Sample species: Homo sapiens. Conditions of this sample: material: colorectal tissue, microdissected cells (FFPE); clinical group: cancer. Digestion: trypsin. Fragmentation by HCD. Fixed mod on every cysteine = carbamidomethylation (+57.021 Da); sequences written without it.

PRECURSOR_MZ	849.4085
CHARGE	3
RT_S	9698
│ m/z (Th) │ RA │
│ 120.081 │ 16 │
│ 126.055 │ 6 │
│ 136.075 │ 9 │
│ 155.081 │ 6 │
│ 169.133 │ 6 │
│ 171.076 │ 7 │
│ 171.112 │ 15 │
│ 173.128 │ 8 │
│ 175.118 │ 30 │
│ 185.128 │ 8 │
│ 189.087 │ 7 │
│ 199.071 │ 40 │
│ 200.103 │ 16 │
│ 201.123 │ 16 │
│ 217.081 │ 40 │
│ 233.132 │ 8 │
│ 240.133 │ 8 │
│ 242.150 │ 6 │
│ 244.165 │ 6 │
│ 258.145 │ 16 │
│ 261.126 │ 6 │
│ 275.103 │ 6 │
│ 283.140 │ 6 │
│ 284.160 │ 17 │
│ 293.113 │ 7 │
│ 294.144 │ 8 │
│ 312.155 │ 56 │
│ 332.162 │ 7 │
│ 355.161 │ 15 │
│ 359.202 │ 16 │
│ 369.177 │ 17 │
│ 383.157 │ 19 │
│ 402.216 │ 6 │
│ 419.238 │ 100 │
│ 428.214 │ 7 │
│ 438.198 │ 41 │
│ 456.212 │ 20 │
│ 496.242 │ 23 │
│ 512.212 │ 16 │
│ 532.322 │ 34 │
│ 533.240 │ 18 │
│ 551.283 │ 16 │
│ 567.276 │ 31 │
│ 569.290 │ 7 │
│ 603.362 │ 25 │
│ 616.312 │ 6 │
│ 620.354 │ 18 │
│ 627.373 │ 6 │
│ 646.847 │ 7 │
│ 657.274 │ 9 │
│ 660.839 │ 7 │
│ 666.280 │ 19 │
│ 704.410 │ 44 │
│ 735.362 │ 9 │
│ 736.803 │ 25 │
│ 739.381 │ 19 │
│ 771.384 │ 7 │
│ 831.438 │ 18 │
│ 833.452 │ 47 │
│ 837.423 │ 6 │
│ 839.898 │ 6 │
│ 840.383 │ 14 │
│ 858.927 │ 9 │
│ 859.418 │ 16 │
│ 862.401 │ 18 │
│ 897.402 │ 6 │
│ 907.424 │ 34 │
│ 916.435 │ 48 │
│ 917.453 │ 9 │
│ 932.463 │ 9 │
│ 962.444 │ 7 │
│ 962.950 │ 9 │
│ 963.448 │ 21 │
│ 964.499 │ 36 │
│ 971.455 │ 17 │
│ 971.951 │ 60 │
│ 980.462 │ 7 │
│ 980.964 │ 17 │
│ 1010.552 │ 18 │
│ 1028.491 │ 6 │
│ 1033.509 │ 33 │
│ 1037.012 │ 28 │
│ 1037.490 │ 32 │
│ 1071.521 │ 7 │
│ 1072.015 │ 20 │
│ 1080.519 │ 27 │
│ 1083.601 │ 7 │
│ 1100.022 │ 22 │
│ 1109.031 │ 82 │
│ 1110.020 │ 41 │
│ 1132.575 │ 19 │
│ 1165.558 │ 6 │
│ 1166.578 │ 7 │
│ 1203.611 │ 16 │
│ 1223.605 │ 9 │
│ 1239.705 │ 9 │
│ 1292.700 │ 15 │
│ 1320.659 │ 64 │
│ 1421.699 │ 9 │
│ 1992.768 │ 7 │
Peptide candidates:
#1 ESIGSLQN(deam)GTHTPSTAMETAIPFR (confidence 99%)
Elemental formula: C108H172N30O39S; Calculated mass: 2545.2119 Da; From protein: Poly(A) RNA polymerase, mitochondrial (MTPAP, Q9NVV4); Position in protein: 122-145; Precursor neutral mass: 2545.204 Da; Stretches of unproven order: E1-S2, G9-H11, S14-A16, P22-F23
Peaks accounted for: 175.118 = y1; 419.238 = y3; 532.322 = y4; 603.362 = y5; 704.410 = y6; 833.452 = y7; 964.499 = y8; 1223.605 = y11; 1320.659 = y12; 660.839 = y12^2; 1421.699 = y13; 858.927 = y16^2; 916.435 = y17^2; 980.462 = y18^2; 1037.012 = y19^2; 1080.519 = y20^2; 1109.031 = y21^2; 1165.558 = y22^2; 217.081 = b2; 402.216 = y3-NH3; 771.384 = y14-NH3^2; 907.424 = y17-H2O^2; 971.455 = y18-H2O^2; 971.951 = y18-NH3^2; 1028.491 = y19-NH3^2; 1071.521 = y20-H2O^2; 1072.015 = y20-NH3^2; 1100.022 = y21-H2O^2; 199.071 = b2-H2O; 312.155 = b3-H2O; 369.177 = b4-H2O; 456.212 = b5-H2O; 569.290 = b6-H2O; 189.087 = a2; 171.112 = internal IG; 173.128 = internal SI-CO; 185.128 = internal AI; 201.123 = internal SI; 240.133 = internal SIG-H2O; 242.150 = internal LQ; 258.145 = internal SIG; 120.081 = imm. F